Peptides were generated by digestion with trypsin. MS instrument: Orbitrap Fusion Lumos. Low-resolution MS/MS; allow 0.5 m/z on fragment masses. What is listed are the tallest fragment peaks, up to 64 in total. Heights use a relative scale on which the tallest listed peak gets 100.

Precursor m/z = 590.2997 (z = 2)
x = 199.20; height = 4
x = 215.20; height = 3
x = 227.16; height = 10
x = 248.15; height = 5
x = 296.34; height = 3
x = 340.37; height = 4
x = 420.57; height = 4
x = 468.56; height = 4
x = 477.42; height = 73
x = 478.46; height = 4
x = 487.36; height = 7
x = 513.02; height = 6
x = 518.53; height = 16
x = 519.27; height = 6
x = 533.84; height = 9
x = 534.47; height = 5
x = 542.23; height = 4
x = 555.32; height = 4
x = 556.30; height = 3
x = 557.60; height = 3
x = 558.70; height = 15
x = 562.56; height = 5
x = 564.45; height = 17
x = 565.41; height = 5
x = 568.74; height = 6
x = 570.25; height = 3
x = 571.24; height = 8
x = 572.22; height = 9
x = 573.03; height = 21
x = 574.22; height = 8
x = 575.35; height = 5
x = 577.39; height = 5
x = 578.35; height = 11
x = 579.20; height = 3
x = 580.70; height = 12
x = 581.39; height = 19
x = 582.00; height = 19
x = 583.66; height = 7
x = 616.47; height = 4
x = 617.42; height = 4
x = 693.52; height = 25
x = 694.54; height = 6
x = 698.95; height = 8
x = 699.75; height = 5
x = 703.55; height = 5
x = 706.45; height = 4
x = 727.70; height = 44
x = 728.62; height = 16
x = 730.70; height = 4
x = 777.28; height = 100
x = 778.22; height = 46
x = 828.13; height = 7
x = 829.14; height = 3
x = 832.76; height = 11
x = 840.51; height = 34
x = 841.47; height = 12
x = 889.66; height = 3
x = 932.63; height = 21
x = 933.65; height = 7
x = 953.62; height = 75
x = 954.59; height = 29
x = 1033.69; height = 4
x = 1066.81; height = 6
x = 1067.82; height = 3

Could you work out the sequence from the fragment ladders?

Precursor m/z 590.2997 at 2+ works out to 1178.585 Da neutral mass.

We read the y series from the C-terminus, starting from water plus a proton (19.018):
y ion 477.42: +458.40 = a gap, not read here
y ion 564.45: +87.03 = S
y ion 693.52: +129.07 = E
y ion 840.51: +146.99 = tentatively F, or M(+15.99)
y ion 953.62: +113.11 = L/I
y ion 1066.81: +113.19 = L/I
Step from the last y ion to MH+: 112.78 = L/I

b series | from N-terminus | start H+ (1.007):
b ion 340.37: +339.36 = a gap, not read here
b ion 487.36: +146.99 = tentatively F, or M(+15.99)
b ion 616.47: +129.11 = E
b ion 703.55: +87.08 = S
b ion 932.63: +229.08 = possibly D + N, or K/Q + T
b ion 1033.69: +101.06 = T
Subtracting water and the last b ion from MH+: 127.89 = K/Q

Putting the steps together: LLL[gap 146.99]ES[gap 229.08]T(K/Q). This is not a full sequence. Mass does not tell L from I, so L stands for either.

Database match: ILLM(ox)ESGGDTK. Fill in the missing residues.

The gap of 146.99 is M(ox), calculated 147.035.
The gap of 229.08 is GGD, calculated 229.070.
Calculated mass 1178.585 Da; observed 1178.585 Da.

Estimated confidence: 99%
Peak assignments:
953.62	y_9
477.42	y_5
840.51	y_8
954.59	y_9 isotope
693.52	y_7
932.63	b_9
581.39	prec-H2O++
564.45	y_6
841.47	y_8 isotope
533.84	y_10++
487.36	b_4
933.65	b_9 isotope
694.54	y_7 isotope
1066.81	y_10
703.55	b_6
565.41	y_6 isotope
340.37	b_3
616.47	b_5
478.46	y_5 isotope
1033.69	b_10
1067.82	y_10 isotope